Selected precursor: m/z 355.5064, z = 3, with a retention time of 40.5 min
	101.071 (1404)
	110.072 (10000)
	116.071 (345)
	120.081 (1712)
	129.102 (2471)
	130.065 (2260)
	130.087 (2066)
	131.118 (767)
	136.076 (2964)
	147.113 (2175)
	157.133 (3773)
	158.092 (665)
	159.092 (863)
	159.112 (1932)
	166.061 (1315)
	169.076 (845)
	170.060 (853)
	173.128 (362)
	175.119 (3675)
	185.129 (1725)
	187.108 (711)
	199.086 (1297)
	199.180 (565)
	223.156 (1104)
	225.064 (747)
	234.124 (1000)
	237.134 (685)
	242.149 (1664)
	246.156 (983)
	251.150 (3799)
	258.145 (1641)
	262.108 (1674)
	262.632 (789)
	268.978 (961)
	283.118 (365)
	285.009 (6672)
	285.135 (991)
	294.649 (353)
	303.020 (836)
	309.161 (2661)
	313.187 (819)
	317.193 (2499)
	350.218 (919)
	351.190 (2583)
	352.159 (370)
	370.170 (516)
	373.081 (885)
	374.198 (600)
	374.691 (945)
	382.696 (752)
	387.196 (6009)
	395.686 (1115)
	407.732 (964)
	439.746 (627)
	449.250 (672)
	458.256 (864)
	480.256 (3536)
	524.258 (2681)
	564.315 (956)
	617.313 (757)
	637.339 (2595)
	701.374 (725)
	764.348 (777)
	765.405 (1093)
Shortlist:
- NWFHYAAR, firm, 99%
Mods: none
Elemental formula: C51H65N15O11
Calculated monoisotopic mass: 1063.4988 Da
Backbone bonds with an ion: 6 of 7
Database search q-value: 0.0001
Protein match: Nonsense-mediated mRNA decay factor SMG9 (SMG9, Q9H0W8)
Residues: 494-501
Organism: Homo sapiens
Observed mass: 1063.497 Da
Order taken from the database: N1-W2
Peak annotations:
immonium H	110.072
immonium F	120.081
immonium Y	136.076
y1-NH3	158.092
immonium W	159.092
y1	175.119
y2	246.156
b2-H2O	283.118
y5++	309.161
y3	317.193
y6++	382.696
y4	480.256
y5	617.313
Probable second peptide in the scan: LALQLHPDR (3+, m/z 354.87): b2 185.129, y3 387.196, y4 524.258, y5 637.339, y6 765.405

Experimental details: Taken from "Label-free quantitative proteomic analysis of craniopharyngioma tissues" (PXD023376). The sample derives from Homo sapiens. Sample details: material: tumor tissue; clinical group: adamantinomatous craniopharyngioma. Proteins were subjected to digestion with trypsin. Instrument and fragmentation method: Q Exactive Plus, HCD.